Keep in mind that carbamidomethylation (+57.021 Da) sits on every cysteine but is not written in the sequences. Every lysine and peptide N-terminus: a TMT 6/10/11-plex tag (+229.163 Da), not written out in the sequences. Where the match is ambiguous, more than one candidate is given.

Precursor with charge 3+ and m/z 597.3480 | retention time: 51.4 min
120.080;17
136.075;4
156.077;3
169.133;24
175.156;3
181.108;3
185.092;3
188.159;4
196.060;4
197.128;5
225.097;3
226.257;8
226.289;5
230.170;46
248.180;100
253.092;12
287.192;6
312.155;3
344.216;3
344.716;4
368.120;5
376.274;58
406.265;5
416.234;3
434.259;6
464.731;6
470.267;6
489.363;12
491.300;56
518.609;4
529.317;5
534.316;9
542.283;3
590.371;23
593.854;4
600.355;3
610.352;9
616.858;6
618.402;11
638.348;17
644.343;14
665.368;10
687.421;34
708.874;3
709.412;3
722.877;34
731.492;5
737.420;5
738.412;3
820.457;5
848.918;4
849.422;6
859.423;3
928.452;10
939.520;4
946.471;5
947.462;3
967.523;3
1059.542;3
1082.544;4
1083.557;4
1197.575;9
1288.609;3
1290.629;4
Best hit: EGIDSQSLIELK
Match probability: 99%
Modified residues: only the fixed ones
Monoisotopic mass: 1789.0239 Da
Precursor error: -1.0 ppm
Cleavages seen: 9 of 11
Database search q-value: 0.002
Order not fixed by the main ion series: E1-G2, S5-Q6
Annotation:
120.080;17 <?>
136.075;4 <?>
156.077;3 <?>
169.133;24 <?>
175.156;3 <?>
181.108;3 <?>
185.092;3 <?>
188.159;4 <?>
196.060;4 <?>
197.128;5 <?>
225.097;3 <?>
226.257;8 <?>
226.289;5 <?>
230.170;46 <whole tag>
248.180;100 <?>
253.092;12 <?>
287.192;6 <?>
312.155;3 <?>
344.216;3 <?>
344.716;4 <?>
368.120;5 <?>
376.274;58 <y1>
406.265;5 <?>
416.234;3 <b2>
434.259;6 <?>
464.731;6 <?>
470.267;6 <?>
489.363;12 <y2>
491.300;56 <?>
518.609;4 <?>
529.317;5 <b3>
534.316;9 <?>
542.283;3 <?>
590.371;23 <?>
593.854;4 <?>
600.355;3 <?>
610.352;9 <?>
616.858;6 <?>
618.402;11 <y3>
638.348;17 <?>
644.343;14 <b4>
665.368;10 <?>
687.421;34 <?>
708.874;3 <?>
709.412;3 <?>
722.877;34 <?>
731.492;5 <y4>
737.420;5 <?>
738.412;3 <?>
820.457;5 <?>
848.918;4 <?>
849.422;6 <?>
859.423;3 <b6>
928.452;10 <b7-H2O>
939.520;4 <?>
946.471;5 <b7>
947.462;3 <?>
967.523;3 <?>
1059.542;3 <b8>
1082.544;4 <?>
1083.557;4 <?>
1197.575;9 <?>
1288.609;3 <?>
1290.629;4 <?>

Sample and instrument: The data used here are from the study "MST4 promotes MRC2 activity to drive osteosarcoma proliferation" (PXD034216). The sample originates from Homo sapiens. The peptides result from digestion with trypsin. Fragmentation by HCD; spectra measured on Orbitrap Fusion.